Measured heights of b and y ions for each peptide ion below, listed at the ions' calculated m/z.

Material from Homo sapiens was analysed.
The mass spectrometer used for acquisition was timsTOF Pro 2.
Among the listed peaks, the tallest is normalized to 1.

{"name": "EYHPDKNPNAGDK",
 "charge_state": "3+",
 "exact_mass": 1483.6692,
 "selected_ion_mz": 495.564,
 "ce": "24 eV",
 "masses": [319.161, 385.677, 390.198, 422.220, 430.172, 442.698, 479.733, 504.241, 528.259, 548.246, 596.789, 601.294, 642.252, 669.789, 715.337, 770.347, 884.390, 958.459, 1055.512],
 "heights": [0.43, 0.47, 0.17, 0.38, 0.99, 0.42, 0.44, 0.39, 0.43, 0.38, 0.61, 0.71, 0.23, 1.00, 0.21, 0.27, 0.06, 0.16, 0.18],
 "annotation": ["y3+", "b6++", "y4+", "y8++", "b3+", "b7++", "y9++", "y5+", "y10++", "b9++", "y11++", "y6+", "b5+", "b12++", "y7+", "b6+", "b7+", "y9+", "y10+"]}

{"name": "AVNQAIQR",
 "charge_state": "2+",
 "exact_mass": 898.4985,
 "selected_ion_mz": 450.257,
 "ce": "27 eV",
 "masses": [285.156, 303.178, 413.214, 416.262, 484.251, 487.299, 615.357, 729.400, 828.469],
 "heights": [0.13, 0.25, 0.17, 0.19, 0.12, 0.19, 0.49, 1.00, 0.11],
 "annotation": ["b3+", "y2+", "b4+", "y3+", "b5+", "y4+", "y5+", "y6+", "y7+"]}

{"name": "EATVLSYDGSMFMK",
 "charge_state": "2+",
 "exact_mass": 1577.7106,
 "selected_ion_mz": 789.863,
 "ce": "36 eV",
 "masses": [401.203, 425.222, 601.319, 643.294, 815.343, 936.431, 978.406, 1023.463, 1065.438, 1178.522, 1277.590],
 "heights": [0.97, 1.00, 0.85, 1.00, 0.73, 0.17, 0.88, 0.62, 0.95, 0.58, 0.44],
 "annotation": ["b4+", "y3+", "b6+", "y5+", "y7+", "b9+", "y8+", "b10+", "y9+", "y10+", "y11+"]}

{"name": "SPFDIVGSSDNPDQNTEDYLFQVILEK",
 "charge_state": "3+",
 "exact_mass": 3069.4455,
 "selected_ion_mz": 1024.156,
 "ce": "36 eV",
 "masses": [389.239, 560.271, 601.392, 659.340, 716.361, 729.451, 803.393, 806.417, 876.519, 890.425, 976.486, 989.603, 1119.495, 1134.537, 1152.666, 1396.736],
 "heights": [1.00, 0.92, 0.93, 0.18, 0.90, 0.84, 0.93, 0.93, 0.36, 0.46, 0.23, 0.18, 0.48, 0.59, 0.16, 0.16],
 "annotation": ["y3+", "b5+", "y5+", "b6+", "b7+", "y6+", "b8+", "y13++", "y7+", "b9+", "y16++", "y8+", "b11+", "y19++", "y9+", "y11+"]}

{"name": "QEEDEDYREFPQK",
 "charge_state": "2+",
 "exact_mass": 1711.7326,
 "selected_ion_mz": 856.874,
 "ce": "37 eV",
 "masses": [372.224, 519.293, 746.247, 804.436, 967.500, 1341.523],
 "heights": [1.00, 0.56, 0.25, 0.34, 0.37, 0.21],
 "annotation": ["y3+", "y4+", "b6+", "y6+", "y7+", "b10+"]}